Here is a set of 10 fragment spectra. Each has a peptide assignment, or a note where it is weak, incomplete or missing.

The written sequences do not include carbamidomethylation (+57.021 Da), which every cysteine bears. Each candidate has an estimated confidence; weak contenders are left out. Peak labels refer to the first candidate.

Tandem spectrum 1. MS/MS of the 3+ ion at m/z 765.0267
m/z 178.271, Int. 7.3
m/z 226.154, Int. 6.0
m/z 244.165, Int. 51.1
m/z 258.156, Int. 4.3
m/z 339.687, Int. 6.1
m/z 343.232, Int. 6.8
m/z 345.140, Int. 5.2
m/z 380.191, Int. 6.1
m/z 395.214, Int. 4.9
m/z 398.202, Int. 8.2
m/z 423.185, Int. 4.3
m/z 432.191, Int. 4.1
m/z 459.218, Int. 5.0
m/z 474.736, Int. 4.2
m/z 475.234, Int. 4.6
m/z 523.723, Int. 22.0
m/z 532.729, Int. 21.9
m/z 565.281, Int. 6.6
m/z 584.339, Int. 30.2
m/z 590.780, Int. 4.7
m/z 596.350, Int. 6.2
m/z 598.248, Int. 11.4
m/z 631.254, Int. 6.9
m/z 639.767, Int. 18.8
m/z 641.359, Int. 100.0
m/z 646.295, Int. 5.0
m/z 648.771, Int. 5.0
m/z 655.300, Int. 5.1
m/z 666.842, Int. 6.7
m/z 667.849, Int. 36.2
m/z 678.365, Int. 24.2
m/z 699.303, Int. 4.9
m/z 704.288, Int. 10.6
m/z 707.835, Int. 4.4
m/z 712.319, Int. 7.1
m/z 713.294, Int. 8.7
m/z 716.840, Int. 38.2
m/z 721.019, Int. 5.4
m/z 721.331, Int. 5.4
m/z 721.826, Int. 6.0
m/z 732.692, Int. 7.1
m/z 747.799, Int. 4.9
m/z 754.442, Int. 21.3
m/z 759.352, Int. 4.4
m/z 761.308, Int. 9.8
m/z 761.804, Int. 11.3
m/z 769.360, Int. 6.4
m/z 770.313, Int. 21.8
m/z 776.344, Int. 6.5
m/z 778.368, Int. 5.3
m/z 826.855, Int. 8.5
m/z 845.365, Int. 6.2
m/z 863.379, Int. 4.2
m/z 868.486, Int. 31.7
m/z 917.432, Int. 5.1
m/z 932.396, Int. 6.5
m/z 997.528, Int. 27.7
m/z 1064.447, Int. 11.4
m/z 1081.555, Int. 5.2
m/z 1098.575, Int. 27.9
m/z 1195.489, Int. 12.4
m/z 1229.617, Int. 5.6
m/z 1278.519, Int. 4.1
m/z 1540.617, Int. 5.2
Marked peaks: 244.165 [y2], 343.232 [y3], 584.339 [y6], 641.359 [y7], 754.442 [y8], 868.486 [y9], 997.528 [y10], 1098.575 [y11], 1229.617 [y12], 258.156 [b2], 395.214 [b3], 776.344 [b6], 863.379 [b7], 432.191 [b7++], 1064.447 [b9], 532.729 [b9++], 1195.489 [b10], 598.248 [b10++], 648.771 [b11++], 713.294 [b12++], 770.313 [b13++], 826.855 [b14++], 932.396 [b17++], 226.154 [y2-H2O], 1081.555 [y11-NH3], 565.281 [b5-H3PO4], 678.365 [b6-H3PO4], 339.687 [b6-H3PO4++], 845.365 [b7-H2O], 423.185 [b7-H2O++], 523.723 [b9-H2O++], 1278.519 [b11-H2O], 639.767 [b11-H2O++], 704.288 [b12-H2O++], 721.331 [b13-H3PO4++], 761.308 [b13-H2O++], 761.804 [b13-NH3++], 345.140 [int. TEN], 721.826 [b13-H3PO4++ iso1]
Best hit: TRHT(+79.97)SISSNMTENIGPGSVPK
Reliability: tentative
Also possible: TRHTS(+79.97)ISSNMTENIGPGSVPK (tentative)

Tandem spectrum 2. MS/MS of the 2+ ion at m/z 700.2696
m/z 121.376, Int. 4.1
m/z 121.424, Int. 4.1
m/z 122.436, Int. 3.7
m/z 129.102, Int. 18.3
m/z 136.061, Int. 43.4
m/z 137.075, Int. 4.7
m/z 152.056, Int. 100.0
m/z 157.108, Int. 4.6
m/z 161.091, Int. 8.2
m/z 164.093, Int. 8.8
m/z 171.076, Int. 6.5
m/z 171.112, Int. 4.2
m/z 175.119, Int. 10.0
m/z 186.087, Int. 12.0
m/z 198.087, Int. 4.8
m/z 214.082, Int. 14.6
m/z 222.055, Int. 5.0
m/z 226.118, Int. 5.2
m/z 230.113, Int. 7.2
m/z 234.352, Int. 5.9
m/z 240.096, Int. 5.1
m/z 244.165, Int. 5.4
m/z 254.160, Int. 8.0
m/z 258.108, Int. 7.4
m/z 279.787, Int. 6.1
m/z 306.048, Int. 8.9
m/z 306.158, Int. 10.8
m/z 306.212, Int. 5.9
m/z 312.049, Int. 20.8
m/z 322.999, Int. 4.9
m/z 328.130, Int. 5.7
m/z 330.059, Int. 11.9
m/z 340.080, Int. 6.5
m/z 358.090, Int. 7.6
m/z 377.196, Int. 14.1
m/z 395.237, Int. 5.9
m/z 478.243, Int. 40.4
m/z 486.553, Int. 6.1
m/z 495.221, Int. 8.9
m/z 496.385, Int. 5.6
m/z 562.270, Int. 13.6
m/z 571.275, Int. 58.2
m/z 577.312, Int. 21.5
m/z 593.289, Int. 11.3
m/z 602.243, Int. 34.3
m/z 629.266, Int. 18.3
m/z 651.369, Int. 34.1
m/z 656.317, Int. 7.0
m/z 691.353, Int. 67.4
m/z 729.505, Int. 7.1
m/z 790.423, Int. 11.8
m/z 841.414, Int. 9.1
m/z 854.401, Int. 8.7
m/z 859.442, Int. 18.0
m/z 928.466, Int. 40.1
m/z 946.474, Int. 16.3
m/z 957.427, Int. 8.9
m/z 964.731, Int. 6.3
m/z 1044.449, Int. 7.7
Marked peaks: 175.119 [y1], 306.158 [y2], 377.196 [y3], 478.243 [y4], 577.312 [y5], 691.353 [y6], 790.423 [y7], 957.427 [y8], 1044.449 [y9], 157.108 [y1-H2O], 859.442 [y8-H3PO4], 946.474 [y9-H3PO4], 171.076 [b2-H3PO4], 258.108 [b3-H3PO4]
Best hit: TS(+79.97)SSS(+79.97)VNVTAMR
Reliability: tentative
Also possible: T(+79.97)SSSS(+79.97)VNVTAMR (doubtful); TSS(+79.97)SS(+79.97)VNVTAMR (doubtful)

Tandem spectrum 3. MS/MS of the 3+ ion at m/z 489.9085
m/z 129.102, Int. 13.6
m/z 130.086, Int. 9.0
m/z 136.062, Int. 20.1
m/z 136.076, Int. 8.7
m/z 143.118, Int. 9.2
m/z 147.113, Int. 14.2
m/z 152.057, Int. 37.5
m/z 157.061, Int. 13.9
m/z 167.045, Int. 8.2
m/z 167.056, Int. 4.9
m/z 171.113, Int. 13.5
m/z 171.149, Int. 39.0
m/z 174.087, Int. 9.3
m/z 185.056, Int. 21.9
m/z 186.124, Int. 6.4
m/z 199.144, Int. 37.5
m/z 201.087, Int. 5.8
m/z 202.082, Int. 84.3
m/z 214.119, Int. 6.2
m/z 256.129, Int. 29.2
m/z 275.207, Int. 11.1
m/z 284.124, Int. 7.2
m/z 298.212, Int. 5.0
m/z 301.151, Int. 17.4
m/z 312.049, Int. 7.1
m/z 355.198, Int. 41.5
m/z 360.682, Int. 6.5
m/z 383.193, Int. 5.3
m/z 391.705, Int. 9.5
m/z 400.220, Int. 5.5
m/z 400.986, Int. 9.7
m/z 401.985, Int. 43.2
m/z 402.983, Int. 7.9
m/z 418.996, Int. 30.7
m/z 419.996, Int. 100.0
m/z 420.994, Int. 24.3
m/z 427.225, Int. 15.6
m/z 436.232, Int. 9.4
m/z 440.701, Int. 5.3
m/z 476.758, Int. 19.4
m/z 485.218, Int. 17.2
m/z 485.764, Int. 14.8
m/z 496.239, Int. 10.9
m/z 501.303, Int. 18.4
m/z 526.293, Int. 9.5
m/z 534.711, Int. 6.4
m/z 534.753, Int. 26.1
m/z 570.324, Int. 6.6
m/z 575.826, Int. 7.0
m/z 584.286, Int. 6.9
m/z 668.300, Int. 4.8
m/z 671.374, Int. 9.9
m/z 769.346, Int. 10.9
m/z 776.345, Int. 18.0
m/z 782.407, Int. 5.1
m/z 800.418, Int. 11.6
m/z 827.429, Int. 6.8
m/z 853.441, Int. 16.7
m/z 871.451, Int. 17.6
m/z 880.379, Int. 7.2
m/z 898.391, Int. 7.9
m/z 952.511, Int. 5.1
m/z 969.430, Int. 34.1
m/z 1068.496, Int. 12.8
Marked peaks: 147.113 [y1], 275.207 [y2], 501.303 [y4], 668.300 [y5], 769.346 [y6], 898.391 [y7], 969.430 [y8], 485.218 [y8++], 1068.496 [y9], 534.753 [y9++], 584.286 [y10++], 202.082 [b2], 301.151 [b3], 400.220 [b4], 570.324 [b6], 800.418 [b8], 129.102 [y1-H2O], 130.086 [y1-NH3], 671.374 [y6-H3PO4], 880.379 [y7-H2O], 871.451 [y8-H3PO4], 436.232 [y8-H3PO4++], 485.764 [y9-H3PO4++], 185.056 [b2-NH3], 284.124 [b3-NH3], 383.193 [b4-NH3], 782.407 [b8-H2O], 174.087 [a2], 298.212 [int. VVV], 355.198 [int. PEK]
Best hit: SNVVVAETS(+79.97)PEKK
Reliability: fairly confident

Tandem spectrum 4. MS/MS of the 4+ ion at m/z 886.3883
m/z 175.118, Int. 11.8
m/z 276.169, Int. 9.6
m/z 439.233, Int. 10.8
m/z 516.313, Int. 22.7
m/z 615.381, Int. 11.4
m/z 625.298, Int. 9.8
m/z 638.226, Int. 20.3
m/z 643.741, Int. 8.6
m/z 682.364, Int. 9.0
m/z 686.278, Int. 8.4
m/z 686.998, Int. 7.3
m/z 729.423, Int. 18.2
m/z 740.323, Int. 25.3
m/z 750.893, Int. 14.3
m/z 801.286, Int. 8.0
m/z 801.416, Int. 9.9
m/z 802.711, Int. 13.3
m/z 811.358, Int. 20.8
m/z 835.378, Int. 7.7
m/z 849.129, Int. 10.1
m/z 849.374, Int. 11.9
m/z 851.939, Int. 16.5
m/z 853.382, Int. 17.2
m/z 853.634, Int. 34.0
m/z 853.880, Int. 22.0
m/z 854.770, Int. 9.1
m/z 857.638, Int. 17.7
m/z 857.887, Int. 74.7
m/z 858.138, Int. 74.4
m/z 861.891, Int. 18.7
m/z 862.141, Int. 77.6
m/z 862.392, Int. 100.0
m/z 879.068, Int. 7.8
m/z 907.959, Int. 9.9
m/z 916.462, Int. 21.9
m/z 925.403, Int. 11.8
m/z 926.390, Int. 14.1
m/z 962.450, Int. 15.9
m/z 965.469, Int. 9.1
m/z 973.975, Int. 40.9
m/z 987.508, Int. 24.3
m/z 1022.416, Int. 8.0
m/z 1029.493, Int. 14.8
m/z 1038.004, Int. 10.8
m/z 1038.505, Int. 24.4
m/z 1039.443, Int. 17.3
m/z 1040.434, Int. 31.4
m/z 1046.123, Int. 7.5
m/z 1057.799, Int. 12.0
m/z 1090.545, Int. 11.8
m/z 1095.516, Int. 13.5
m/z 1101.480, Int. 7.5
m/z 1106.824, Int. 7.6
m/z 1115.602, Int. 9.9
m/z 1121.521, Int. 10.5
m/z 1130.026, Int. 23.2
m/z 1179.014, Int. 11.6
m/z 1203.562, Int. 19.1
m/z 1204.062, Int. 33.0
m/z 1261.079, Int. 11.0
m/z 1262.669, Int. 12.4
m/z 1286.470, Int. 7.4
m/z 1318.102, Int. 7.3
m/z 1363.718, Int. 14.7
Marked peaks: 175.118 [y1], 516.313 [y4], 615.381 [y5], 729.423 [y6], 987.508 [y8], 1115.602 [y9], 1262.669 [y10], 1363.718 [y11], 682.364 [y11++], 750.893 [y12++], 801.416 [y13++], 851.939 [y14++], 916.462 [y15++], 973.975 [y16++], 1038.004 [y17++], 1095.516 [y18++], 1179.014 [y19++], 276.169 [b2], 439.233 [b3], 625.298 [b5], 740.323 [b6], 811.358 [b7], 925.403 [b8], 1039.443 [b9], 965.469 [y16-NH3++], 1029.493 [y17-NH3++], 1130.026 [y19-H3PO4++], 1203.562 [y20-H3PO4++], 1022.416 [b9-NH3], 861.891 [precursor-H3PO4++++], 1038.505 [y17++ iso1], 1204.062 [y20-H3PO4++ iso1]
Best hit: KFYGEDANNFS(+79.97)DQDETTHTFKEENVELVR
Reliability: confident

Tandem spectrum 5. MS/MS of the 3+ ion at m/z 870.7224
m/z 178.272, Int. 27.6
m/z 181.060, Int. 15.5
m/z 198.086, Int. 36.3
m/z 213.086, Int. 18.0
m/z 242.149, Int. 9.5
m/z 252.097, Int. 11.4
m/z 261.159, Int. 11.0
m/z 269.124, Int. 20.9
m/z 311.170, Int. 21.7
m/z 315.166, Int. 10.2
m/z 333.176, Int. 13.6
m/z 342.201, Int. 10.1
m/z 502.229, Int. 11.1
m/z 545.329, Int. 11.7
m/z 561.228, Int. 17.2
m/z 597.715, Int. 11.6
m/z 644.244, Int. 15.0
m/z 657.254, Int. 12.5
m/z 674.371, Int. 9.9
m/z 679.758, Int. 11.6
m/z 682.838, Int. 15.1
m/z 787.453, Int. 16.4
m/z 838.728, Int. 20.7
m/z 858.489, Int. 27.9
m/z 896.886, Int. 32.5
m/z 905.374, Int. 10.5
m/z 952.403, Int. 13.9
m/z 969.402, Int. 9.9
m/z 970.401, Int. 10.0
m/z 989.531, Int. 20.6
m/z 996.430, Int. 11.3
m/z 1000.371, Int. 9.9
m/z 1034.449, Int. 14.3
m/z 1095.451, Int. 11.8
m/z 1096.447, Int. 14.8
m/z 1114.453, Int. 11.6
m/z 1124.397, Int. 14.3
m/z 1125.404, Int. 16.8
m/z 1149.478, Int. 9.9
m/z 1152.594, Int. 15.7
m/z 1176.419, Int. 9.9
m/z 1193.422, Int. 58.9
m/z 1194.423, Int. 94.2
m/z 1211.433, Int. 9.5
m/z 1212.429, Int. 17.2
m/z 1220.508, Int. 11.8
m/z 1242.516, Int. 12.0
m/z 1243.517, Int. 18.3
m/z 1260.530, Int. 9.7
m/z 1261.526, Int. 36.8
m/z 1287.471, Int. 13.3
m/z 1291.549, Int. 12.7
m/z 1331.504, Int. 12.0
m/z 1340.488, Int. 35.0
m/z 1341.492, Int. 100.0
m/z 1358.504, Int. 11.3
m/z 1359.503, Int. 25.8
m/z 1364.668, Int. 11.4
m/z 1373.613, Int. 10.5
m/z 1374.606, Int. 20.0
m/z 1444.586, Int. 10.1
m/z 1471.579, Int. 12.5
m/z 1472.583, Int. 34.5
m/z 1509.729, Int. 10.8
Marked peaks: no assignments
Best hit: none found

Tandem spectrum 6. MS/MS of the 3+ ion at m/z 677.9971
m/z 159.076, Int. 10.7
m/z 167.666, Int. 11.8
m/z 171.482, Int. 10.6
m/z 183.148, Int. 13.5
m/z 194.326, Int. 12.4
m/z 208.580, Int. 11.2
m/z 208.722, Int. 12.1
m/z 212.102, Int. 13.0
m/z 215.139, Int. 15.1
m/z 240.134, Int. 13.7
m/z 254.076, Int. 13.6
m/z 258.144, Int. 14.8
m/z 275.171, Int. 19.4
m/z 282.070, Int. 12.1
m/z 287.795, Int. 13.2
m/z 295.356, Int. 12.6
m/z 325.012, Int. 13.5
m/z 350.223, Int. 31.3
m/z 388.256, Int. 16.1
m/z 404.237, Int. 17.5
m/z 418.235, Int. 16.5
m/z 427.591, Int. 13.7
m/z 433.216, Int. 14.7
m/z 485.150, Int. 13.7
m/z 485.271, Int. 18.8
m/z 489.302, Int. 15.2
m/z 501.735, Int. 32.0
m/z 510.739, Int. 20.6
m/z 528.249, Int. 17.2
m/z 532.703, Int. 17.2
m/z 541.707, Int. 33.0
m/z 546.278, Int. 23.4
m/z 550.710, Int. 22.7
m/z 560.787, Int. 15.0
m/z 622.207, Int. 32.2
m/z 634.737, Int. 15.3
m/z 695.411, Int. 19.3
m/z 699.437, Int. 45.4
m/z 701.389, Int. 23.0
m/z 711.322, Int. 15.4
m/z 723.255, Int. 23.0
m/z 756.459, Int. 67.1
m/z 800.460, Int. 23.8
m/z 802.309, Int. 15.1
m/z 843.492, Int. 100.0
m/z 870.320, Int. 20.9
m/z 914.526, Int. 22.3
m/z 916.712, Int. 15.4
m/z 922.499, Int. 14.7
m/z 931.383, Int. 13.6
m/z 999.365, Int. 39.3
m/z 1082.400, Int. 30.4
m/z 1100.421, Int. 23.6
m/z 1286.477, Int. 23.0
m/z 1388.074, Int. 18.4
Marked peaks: 275.171 [y2], 388.256 [y3], 489.302 [y4], 699.437 [y6], 350.223 [y6++], 756.459 [y7], 843.492 [y8], 914.526 [y9], 258.144 [y2-NH3], 485.271 [b5-H3PO4], 695.411 [b7-H3PO4], 510.739 [b10-H3PO4++]
Best hit: SSKIS(+79.97)PLS(+79.97)ASASGPLTLQK
Reliability: tentative
Also possible: S(+79.97)SKISPLS(+79.97)ASASGPLTLQK (doubtful); SSKIS(+79.97)PLSAS(+79.97)ASGPLTLQK (doubtful); SS(+79.97)KISPLS(+79.97)ASASGPLTLQK (doubtful)

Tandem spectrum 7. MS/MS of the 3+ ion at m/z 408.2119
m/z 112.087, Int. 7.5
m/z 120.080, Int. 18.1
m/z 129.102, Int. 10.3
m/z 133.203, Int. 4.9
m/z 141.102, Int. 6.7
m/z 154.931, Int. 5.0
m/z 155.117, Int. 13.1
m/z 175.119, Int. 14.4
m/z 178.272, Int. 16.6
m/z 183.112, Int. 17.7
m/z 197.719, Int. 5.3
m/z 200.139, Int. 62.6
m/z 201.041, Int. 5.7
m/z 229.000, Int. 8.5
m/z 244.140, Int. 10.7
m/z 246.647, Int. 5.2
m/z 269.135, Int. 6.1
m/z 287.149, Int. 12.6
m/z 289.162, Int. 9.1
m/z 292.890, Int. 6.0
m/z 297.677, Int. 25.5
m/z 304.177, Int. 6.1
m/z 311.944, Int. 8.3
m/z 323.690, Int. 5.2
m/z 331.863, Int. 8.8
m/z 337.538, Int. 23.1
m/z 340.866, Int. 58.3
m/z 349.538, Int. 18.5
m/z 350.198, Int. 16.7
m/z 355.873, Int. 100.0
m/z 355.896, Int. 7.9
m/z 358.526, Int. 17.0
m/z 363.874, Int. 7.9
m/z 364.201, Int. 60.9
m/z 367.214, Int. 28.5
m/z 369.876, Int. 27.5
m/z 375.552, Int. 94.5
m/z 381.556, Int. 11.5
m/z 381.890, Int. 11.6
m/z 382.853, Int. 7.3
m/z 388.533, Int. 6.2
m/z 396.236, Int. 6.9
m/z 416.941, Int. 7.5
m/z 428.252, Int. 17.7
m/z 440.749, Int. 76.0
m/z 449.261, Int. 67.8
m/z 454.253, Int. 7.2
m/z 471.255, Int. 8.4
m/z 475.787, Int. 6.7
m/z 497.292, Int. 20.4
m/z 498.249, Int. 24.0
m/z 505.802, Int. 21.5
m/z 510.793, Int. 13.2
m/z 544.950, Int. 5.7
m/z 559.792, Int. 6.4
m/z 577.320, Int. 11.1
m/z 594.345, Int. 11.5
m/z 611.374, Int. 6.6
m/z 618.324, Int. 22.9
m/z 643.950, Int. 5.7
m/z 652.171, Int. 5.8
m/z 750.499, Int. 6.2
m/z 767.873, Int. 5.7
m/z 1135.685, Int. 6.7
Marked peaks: 175.119 [y1], 498.249 [y7++], 244.140 [y2-H3PO4], 497.292 [y4-H3PO4], 594.345 [y5-H3PO4], 297.677 [y5-H3PO4++], 449.261 [y7-H3PO4++], 505.802 [y8-H3PO4++], 475.787 [b8-H3PO4++], 200.139 [a2], 375.552 [precursor-H3PO4+++], 112.087 [R-NH3 immonium], 120.080 [F immonium]
Best hit: NLFRPPRS(+79.97)R
Reliability: confident

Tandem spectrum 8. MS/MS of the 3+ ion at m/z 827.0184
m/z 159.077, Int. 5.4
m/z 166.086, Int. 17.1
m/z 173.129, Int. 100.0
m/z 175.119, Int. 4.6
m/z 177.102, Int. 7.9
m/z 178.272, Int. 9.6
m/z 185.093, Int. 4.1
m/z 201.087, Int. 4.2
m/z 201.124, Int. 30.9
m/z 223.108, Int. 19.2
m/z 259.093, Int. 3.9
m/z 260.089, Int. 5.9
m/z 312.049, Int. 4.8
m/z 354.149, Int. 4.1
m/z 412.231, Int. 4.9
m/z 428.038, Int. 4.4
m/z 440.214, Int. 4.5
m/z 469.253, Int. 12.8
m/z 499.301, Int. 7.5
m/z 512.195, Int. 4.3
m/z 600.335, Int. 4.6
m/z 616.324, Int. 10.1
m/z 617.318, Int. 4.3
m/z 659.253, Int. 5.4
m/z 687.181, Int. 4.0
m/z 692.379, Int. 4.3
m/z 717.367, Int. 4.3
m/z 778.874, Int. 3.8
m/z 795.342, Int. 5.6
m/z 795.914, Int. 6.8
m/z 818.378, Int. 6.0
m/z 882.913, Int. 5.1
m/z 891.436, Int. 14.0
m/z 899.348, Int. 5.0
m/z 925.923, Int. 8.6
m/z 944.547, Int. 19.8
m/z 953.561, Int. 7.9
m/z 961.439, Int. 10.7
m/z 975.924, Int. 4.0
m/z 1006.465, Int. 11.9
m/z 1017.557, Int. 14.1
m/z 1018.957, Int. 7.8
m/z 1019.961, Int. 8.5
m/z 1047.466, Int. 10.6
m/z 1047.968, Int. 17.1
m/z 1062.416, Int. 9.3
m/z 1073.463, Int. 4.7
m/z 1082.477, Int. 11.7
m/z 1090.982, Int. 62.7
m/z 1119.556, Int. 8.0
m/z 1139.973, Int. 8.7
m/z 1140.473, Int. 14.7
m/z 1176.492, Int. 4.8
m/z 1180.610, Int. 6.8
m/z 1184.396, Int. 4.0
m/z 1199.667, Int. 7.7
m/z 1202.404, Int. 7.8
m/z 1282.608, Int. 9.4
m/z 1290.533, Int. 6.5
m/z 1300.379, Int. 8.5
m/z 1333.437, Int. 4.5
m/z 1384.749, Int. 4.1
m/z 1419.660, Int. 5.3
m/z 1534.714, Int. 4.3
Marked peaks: 175.119 [y1], 1139.973 [y21++], 201.124 [b2], 412.231 [y4-H3PO4], 469.253 [y5-H3PO4], 616.324 [y6-H3PO4], 717.367 [y7-H3PO4], 891.436 [y9-H3PO4], 1006.465 [y10-H3PO4], 1119.556 [y11-H3PO4], 1282.608 [y12-H3PO4], 1419.660 [y13-H3PO4], 925.923 [y17-H3PO4++], 961.439 [y18-H3PO4++], 1018.957 [y19-H3PO4++], 1047.466 [y20-H3PO4++], 1090.982 [y21-H3PO4++], 1082.477 [b11-NH3], 173.129 [a2], 159.077 [int. AS], 260.089 [int. SGD], 617.318 [y6-H3PO4 iso1], 1047.968 [y20-H3PO4++ iso1], 1140.473 [y21++ iso1]
Best hit: SISGDASETNHYIDSSTFGPAS(+79.97)R
Reliability: confident

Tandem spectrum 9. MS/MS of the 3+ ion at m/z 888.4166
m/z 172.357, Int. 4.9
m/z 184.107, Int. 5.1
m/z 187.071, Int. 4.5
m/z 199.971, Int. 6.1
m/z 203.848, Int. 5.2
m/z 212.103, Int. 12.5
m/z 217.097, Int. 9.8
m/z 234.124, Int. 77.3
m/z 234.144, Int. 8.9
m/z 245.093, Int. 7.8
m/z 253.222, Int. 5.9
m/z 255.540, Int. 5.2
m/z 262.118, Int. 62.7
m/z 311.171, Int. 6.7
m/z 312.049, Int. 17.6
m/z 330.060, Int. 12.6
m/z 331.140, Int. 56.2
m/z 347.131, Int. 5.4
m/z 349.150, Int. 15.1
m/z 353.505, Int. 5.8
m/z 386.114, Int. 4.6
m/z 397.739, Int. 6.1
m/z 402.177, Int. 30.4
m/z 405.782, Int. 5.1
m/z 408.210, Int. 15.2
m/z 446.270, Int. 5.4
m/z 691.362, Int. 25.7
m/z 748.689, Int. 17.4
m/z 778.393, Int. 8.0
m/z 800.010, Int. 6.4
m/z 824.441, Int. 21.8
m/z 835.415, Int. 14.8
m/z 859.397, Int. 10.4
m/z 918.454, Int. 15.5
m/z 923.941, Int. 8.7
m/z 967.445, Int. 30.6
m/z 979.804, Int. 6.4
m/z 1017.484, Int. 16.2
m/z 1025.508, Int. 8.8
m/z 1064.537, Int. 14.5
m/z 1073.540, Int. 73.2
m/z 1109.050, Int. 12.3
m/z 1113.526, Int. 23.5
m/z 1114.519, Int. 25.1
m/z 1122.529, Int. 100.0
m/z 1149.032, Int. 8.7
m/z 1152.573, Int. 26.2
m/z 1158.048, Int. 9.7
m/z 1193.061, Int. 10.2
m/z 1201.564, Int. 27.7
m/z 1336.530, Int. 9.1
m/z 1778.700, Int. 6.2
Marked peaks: no assignments
Best hit: none found

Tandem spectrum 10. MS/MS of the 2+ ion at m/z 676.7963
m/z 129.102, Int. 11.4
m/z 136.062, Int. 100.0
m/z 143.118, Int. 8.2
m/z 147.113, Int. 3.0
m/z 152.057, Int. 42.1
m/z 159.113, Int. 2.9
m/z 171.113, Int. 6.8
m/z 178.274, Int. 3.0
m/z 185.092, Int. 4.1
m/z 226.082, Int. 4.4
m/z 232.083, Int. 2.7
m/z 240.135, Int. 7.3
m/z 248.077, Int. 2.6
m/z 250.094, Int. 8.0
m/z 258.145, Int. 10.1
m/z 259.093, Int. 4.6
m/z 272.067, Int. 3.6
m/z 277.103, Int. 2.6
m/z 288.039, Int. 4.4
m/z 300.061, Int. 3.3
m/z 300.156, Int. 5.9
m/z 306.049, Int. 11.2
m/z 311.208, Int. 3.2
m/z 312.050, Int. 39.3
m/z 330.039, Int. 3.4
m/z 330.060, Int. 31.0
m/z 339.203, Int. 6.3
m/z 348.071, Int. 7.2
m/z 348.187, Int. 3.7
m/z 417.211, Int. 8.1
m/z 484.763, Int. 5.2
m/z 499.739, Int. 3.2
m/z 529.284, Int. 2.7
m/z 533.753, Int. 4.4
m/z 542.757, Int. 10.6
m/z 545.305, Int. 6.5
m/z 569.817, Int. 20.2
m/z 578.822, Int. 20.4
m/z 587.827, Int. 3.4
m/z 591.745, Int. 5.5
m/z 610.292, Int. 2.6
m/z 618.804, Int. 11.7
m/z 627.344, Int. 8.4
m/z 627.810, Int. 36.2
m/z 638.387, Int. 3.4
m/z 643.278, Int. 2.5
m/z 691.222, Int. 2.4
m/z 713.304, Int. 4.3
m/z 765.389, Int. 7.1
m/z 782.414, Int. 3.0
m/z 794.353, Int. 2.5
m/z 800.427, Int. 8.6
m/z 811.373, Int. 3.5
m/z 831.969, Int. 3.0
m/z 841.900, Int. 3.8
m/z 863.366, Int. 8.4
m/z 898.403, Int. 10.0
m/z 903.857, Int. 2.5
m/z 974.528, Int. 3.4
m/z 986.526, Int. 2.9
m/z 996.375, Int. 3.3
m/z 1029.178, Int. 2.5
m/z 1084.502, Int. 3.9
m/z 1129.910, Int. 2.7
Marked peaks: 147.113 [y1], 348.187 [y4], 643.278 [y6], 996.375 [y9], 591.745 [y11++], 171.113 [b2], 258.145 [b3], 129.102 [y1-H2O], 417.211 [y5-H3PO4], 545.305 [y6-H3PO4], 811.373 [y8-H2O], 898.403 [y9-H3PO4], 1084.502 [y11-H3PO4], 542.757 [y11-H3PO4++], 240.135 [b3-H2O], 339.203 [b4-H2O], 143.118 [a2], 627.810 [precursor-H3PO4++]
Best hit: GLSVS(+79.97)SVKS(+79.97)GGSK
Reliability: tentative
Also possible: GLSVSS(+79.97)VKS(+79.97)GGSK (doubtful); GLSVS(+79.97)SVKSGGS(+79.97)K (doubtful); GLSVSS(+79.97)VKSGGS(+79.97)K (doubtful)

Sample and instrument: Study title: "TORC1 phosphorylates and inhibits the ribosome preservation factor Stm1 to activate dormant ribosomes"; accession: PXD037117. Species in the dataset: Saccharomyces cerevisiae and Homo sapiens. Instrument for these spectra: Orbitrap Fusion Lumos.